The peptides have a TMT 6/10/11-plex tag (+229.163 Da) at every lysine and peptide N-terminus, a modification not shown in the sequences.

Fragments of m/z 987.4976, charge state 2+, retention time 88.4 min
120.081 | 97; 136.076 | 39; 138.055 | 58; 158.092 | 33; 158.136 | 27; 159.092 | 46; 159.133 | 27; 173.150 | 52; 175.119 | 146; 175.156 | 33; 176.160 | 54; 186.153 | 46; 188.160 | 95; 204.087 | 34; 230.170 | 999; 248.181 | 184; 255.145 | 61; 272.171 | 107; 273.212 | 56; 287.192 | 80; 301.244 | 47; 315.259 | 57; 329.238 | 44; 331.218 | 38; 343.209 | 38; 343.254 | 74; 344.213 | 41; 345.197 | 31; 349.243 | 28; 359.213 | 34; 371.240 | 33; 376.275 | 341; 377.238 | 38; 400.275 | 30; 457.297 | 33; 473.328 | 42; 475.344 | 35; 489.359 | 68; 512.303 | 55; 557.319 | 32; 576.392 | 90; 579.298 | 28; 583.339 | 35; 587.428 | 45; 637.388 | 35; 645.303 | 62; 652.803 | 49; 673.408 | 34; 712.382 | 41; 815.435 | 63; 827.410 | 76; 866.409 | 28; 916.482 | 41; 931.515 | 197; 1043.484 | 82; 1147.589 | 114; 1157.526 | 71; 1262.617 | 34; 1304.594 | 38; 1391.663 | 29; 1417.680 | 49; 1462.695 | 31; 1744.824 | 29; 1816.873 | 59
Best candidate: GPQAEDTDNFLWVPR - confident
PTMs: only the fixed ones
Precursor mass error: -2.0 ppm
Share of listed intensity explained: 52%
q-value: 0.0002
Protein: Golgi to ER traffic protein 4 homolog (CG9853, Q9VN19)
Protein positions: 96-110
Species: Drosophila melanogaster
Order taken from the database: P2-Q3, T7-D8
Fragment assignments: 120.081 [F immonium] | 158.092 [y1-NH3] | 159.092 [W immonium] | 175.119 [y1] | 230.170 [tag ion] | 255.145 [y2-NH3] | 272.171 [y2] | 287.192 [b1] | 371.240 [y3] | 512.303 [b3] | 557.319 [y4] | 583.339 [b4] | 712.382 [b5] | 827.410 [b6] | 931.515 [y7] | 1043.484 [b8] | 1147.589 [y9] | 1157.526 [b9] | 1262.617 [y10] | 1304.594 [b10] | 1391.663 [y11] | 1417.680 [b11] | 1462.695 [y12]

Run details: The sample is from Drosophila melanogaster. Experimental condition: run type: fraction series; strain: w1118; material: thorax (skeletal muscle), male; mixed conditions: age 1 week and 8 weeks; fraction: 15. Proteins were proteolysed with trypsin. Measured on Orbitrap Fusion (HCD).